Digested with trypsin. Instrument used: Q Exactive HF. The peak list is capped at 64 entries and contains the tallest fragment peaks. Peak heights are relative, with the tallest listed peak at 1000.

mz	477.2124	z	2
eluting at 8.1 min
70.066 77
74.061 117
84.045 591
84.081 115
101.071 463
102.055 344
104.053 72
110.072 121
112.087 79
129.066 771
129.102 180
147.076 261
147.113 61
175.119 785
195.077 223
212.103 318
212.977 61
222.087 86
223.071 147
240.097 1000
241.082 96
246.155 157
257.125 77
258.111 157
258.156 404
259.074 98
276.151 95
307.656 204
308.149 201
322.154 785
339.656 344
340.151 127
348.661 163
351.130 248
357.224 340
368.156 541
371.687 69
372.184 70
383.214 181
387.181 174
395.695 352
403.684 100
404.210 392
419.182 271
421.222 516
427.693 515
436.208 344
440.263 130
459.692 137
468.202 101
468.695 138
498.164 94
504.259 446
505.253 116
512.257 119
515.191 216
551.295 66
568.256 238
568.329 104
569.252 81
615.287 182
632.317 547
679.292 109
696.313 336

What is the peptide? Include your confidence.
#1 EQQM(ox)VM(ox)R, probability 0.99

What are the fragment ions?
  240.097 b2-H2O
  175.119 y1
  322.154 y2
  84.045 imm(E-H2O)
  632.317 y5-CH4SO
  368.156 b3-H2O
  421.222 y3
  101.071 imm(Q)
  504.259 y4-CH4SO
  258.156 y2-CH4SO
  102.055 a1
  357.224 y3-CH4SO
  696.313 y5
  568.256 y4
  515.191 b4-H2O
  348.661 y5++
  258.111 b2
  468.695 precursor-NH3++
  340.151 y5-NH3++
  679.292 y5-NH3
  468.202 precursor-H2O++
  241.082 b2-NH3
  112.087 imm(R-NH3)
  104.053 imm(M)